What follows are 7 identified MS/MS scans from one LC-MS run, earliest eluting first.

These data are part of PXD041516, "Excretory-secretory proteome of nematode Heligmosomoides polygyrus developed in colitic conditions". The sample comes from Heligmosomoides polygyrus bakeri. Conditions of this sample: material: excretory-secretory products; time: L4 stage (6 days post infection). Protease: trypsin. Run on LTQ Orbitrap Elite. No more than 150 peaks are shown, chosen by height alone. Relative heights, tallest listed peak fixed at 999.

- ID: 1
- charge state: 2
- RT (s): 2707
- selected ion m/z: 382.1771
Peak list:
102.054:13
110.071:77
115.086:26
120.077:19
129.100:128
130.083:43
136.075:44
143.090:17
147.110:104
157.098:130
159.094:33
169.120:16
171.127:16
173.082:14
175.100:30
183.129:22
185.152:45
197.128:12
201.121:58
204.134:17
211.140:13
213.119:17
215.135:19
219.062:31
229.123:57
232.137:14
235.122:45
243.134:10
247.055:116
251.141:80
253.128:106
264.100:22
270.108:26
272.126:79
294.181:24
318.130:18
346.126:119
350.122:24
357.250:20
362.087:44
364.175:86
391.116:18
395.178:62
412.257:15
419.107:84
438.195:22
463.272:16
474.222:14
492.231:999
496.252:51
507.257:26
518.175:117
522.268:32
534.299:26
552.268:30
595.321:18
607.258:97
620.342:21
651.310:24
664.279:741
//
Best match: VGDPC[Methylthio]VK
Match confidence: 99%
Source protein: Venom allergen/ancylostoma secreted protein-like 6 (G4XWX3)
Annotated peaks: y3 +C[Methylthio]VK (395.178); y4 +P (492.231); y5 +D (607.258); y6 +G (664.279); b2 +VG (157.098); b3 +D (272.126); b5 +PC[Methylthio] (518.175); y4-H2O (474.222); a2 (129.100); internal PC[Methylthio]-CO (219.062); internal PC[Methylthio] (247.055); internal GDP (270.108); internal PC[Methylthio]V (346.126); internal DPC[Methylthio] (362.087); internal GDPC[Methylthio] (419.107)

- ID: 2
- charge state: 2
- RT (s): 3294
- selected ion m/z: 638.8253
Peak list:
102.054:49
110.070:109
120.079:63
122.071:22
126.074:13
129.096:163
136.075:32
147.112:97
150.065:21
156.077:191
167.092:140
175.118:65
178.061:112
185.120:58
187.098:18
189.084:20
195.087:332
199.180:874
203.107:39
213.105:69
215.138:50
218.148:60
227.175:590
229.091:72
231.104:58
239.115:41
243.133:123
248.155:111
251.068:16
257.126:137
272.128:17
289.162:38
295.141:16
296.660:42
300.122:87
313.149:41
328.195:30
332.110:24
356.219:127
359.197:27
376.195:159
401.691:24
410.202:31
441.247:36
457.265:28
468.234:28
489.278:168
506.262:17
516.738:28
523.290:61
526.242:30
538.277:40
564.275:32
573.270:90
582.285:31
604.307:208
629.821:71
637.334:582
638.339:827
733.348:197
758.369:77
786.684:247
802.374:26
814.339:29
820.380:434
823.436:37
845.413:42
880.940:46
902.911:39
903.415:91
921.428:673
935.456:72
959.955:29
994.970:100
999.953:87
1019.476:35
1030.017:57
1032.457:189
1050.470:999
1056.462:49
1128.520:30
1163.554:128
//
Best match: LLETSEDLSNR
Match confidence: 99%
Source protein: mannose-6-phosphate isomerase (HPBE_LOCUS25796, A0A183GSX7)
Annotated peaks: y1 +R (175.118); y2 +N (289.162); y3 +S (376.195); y4 +L (489.278); y5 +D (604.307); y6 +E (733.348); y7 +S (820.380); y8 +T (921.428); y9 +E (1050.470); y10 +L (1163.554); y10^2 (582.285); b2 +LL (227.175); b3 +E (356.219); b4 +T (457.265); y7-H2O (802.374); y7-H2O^2 (401.691); y8-H2O (903.415); y9-H2O (1032.457); y9-H2O^2 (516.738); y10-H2O^2 (573.270); a2 (199.180); precursor-H2O^2 (629.821); internal LE-CO (215.138); internal LE (243.133); internal SED (332.110); imm. E (102.054)

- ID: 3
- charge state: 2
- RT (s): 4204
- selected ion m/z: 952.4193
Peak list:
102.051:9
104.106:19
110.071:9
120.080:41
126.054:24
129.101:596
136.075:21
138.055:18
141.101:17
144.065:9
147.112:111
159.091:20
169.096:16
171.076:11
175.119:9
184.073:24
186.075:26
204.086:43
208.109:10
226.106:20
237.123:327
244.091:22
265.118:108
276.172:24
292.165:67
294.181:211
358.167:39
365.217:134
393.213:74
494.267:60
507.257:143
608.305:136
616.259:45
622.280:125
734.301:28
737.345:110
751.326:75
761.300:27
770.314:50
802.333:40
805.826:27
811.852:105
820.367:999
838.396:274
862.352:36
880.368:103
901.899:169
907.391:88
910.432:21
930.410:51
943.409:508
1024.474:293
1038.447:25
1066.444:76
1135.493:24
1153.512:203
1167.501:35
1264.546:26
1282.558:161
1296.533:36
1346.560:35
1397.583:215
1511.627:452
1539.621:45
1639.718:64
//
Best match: TYKNDEEWTENEAFK
Match confidence: 99%
Source protein: CVNH domain-containing protein (HPBE_LOCUS6989, A0A3P7X8M9)
Annotated peaks: y1 +K (147.112); y2 +F (294.181); y3 +A (365.217); y4 +E (494.267); y5 +N (608.305); y6 +E (737.345); y7 +T (838.396); y8 +W (1024.474); y9 +E (1153.512); y10 +E (1282.558); y11 +D (1397.583); y12 +N (1511.627); y13 +K (1639.718); y13^2 (820.367); y14^2 +Y (901.899); b2 +TY (265.118); b3 +K (393.213); b4 +N (507.257); b5 +D (622.280); b6 +E (751.326); b7 +E (880.368); b8 +W (1066.444); b9 +T (1167.501); b10 +E (1296.533); b12 +NE (1539.621); b12^2 (770.314); b13^2 +A (805.826); y1-H2O (129.101); y2-H2O (276.172); y9-H2O (1135.493); y10-H2O (1264.546); y13-NH3^2 (811.852); b6-NH3 (734.301); b7-H2O (862.352); b12-H2O^2 (761.300); a2 (237.123); a8 (1038.447); precursor-H2O^2 (943.409); internal EN (244.091); internal YK (292.165); imm. F (120.080); imm. Y (136.075); imm. W (159.091)

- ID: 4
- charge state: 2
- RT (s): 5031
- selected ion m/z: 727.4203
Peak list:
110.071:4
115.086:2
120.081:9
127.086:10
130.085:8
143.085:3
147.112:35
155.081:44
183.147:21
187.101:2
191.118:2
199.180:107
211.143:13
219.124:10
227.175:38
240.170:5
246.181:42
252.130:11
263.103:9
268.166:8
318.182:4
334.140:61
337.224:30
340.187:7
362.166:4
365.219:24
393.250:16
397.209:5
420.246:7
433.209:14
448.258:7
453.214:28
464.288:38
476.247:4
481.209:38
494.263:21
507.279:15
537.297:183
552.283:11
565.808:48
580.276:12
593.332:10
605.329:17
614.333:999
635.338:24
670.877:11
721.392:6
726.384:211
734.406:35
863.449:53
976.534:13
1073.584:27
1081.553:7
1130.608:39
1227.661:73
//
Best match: LIPGPIEVQSSSVK
Match confidence: 90%
Source protein: ZP domain-containing protein (HPBE_LOCUS6193, A0A3P7Y3L6)
Annotated peaks: y1 +K (147.112); y2 +V (246.181); y4 +SS (420.246); y5 +S (507.279); y6 +Q (635.338); y7 +V (734.406); y8 +E (863.449); y9 +I (976.534); y10 +P (1073.584); y10^2 (537.297); y11 +G (1130.608); y11^2 (565.808); y12 +P (1227.661); y12^2 (614.333); y13^2 +I (670.877); b2 +LI (227.175); y1-NH3 (130.085); y12-H2O^2 (605.329); a2 (199.180); internal PG-CO (127.086); internal PG (155.081); internal IP (211.143); internal IPG (268.166); internal PIE (340.187); internal IPGP (365.219); internal GPIE (397.209); internal PGPIE (494.263); internal PGPIEV (593.332)

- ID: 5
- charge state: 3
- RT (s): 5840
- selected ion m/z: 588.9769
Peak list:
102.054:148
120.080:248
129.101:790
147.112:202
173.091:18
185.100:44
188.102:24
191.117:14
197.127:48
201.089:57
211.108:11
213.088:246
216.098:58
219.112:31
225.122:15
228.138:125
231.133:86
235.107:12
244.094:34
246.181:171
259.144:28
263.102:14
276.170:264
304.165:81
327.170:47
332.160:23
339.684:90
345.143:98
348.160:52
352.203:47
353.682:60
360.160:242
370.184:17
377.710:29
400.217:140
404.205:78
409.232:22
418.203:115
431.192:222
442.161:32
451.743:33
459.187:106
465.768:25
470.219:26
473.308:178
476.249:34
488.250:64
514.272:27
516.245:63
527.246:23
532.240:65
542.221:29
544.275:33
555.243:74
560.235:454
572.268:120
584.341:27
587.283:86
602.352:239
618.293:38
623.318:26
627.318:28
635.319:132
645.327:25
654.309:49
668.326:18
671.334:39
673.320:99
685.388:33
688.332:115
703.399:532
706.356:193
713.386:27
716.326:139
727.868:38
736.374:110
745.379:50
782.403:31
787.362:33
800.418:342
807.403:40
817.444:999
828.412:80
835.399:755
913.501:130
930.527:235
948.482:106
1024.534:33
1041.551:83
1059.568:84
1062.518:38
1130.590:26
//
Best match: FKPDFAEINTENIVK
Match confidence: 99%
Source protein: protein disulfide-isomerase (HPBE_LOCUS6202, A0A183FHF8)
Annotated peaks: y1 +K (147.112); y2 +V (246.181); y4 +NI (473.308); y5 +E (602.352); y6 +T (703.399); y6^2 (352.203); y7 +N (817.444); y8 +I (930.527); y8^2 (465.768); y9 +E (1059.568); y13^2 (745.379); b2 +FK (276.170); b4 +PD (488.250); b5 +F (635.319); b6 +A (706.356); b6^2 (353.682); b7 +E (835.399); b7^2 (418.203); b8 +I (948.482); b9 +N (1062.518); y1-H2O (129.101); y5-H2O (584.341); y6-H2O (685.388); y7-NH3 (800.418); y7-H2O^2 (400.217); y8-NH3 (913.501); y9-H2O (1041.551); y13-H2O^2 (736.374); b2-NH3 (259.144); b5-NH3 (618.293); a7 (807.403); internal AE-CO (173.091); internal NT-CO (188.102); internal FA-CO (191.117); internal AE (201.089); internal PD (213.088); internal NT (216.098); internal FA (219.112); internal DF-CO (235.107); internal EN (244.094); internal DF (263.102); internal NTE (345.143); internal PDFA (431.192); internal NTEN (459.187); internal PDFAE (560.235); internal PDFAEI (673.320); imm. E (102.054); imm. F (120.080)

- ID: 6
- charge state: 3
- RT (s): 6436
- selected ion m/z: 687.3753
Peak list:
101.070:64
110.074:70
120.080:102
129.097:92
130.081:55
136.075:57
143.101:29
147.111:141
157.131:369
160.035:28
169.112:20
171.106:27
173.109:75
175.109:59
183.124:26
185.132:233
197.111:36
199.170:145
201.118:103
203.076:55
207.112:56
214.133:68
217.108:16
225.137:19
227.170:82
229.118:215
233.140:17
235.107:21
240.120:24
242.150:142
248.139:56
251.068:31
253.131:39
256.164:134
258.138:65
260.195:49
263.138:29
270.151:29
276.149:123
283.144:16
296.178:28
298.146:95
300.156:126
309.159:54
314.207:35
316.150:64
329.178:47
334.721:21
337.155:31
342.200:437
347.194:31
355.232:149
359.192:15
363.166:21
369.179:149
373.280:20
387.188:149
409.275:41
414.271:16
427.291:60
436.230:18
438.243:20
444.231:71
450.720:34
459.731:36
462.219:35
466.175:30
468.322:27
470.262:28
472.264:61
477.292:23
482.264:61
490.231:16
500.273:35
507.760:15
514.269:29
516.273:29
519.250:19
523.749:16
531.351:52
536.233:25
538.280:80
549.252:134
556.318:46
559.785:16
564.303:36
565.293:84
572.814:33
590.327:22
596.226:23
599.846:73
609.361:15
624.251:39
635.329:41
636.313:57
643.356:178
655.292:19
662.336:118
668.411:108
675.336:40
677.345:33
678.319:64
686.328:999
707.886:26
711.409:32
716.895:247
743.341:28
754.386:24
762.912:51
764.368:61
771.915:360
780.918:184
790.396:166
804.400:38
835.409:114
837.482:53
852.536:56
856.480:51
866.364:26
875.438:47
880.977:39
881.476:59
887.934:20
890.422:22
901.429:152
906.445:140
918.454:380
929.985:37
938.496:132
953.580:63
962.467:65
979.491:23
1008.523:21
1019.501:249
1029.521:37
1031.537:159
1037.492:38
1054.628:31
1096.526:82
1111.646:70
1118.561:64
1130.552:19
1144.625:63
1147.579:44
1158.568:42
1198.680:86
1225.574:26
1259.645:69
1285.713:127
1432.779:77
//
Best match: ALDSIQFSSGTTAIHSALLK
Match confidence: 99%
Source protein: VWFA domain-containing protein (HPBE_LOCUS12140, A0A183FV49)
Annotated peaks: y1 +K (147.111); y2 +L (260.195); y3 +L (373.280); y5 +SA (531.351); y6 +H (668.411); y8 +AI (852.536); y9 +T (953.580); y9^2 (477.292); y10 +T (1054.628); y11 +G (1111.646); y12 +S (1198.680); y12^2 (599.846); y13 +S (1285.713); y13^2 (643.356); y14 +F (1432.779); y14^2 (716.895); y15^2 +Q (780.918); y17^2 +SI (880.977); y18^2 +D (938.496); b2 +AL (185.132); b3 +D (300.156); b4 +S (387.188); b5 +I (500.273); y4-NH3 (427.291); y14-H2O^2 (707.886); y15-H2O^2 (771.915); y18-NH3^2 (929.985); b4-H2O (369.179); b5-H2O (482.264); b17-H2O^2 (835.409); a2 (157.131); a4 (359.192); internal LDS (316.150); internal QFS (363.166); imm. Q (101.070); imm. H (110.074); imm. F (120.080); y17^2 isotope (881.476)

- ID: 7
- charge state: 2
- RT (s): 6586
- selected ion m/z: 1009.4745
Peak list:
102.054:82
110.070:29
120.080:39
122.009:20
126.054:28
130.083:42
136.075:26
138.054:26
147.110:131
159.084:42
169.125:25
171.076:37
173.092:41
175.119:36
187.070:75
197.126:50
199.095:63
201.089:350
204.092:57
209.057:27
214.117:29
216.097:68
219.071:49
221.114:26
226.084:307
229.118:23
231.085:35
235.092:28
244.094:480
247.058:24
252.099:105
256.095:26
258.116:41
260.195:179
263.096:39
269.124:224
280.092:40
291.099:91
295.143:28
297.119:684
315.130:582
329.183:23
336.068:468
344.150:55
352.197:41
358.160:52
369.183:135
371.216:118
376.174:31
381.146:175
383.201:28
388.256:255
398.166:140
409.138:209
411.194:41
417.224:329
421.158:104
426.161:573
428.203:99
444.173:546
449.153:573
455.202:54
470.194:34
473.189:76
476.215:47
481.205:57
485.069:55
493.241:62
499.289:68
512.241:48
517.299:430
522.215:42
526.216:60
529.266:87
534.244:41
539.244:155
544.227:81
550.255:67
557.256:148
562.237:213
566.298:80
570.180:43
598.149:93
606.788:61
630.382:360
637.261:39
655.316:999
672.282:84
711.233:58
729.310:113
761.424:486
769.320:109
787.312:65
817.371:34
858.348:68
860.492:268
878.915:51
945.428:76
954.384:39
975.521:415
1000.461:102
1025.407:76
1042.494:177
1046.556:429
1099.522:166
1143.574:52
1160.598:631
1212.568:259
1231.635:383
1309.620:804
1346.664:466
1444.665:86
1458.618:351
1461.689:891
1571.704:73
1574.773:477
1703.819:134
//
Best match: ENAELDDANADVMLEQLK
Match confidence: 99%
Source protein: E1 ubiquitin-activating enzyme (HPBE_LOCUS20873, A0A3P8BKM2)
Annotated peaks: y2 +LK (260.195); y3 +Q (388.256); y4 +E (517.299); y5 +L (630.382); y6 +M (761.424); y7 +V (860.492); y8 +D (975.521); y9 +A (1046.556); y10 +N (1160.598); y11 +A (1231.635); y12 +D (1346.664); y13 +D (1461.689); y14 +L (1574.773); y15 +E (1703.819); b2 +EN (244.094); b3 +A (315.130); b4 +E (444.173); b5 +L (557.256); b6 +D (672.282); b7 +D (787.312); b8 +A (858.348); y4-H2O (499.289); y10-NH3 (1143.574); y13-NH3 (1444.665); b2-H2O (226.084); b3-H2O (297.119); b4-H2O (426.161); b5-H2O (539.244); b9-H2O (954.384); a1 (102.054); a2 (216.097); a5 (529.266); precursor-H2O^2 (1000.461); internal AE-CO (173.092); internal DA (187.070); internal AE (201.089); internal LD (229.118); internal ELD (358.160); internal ELDD (473.189)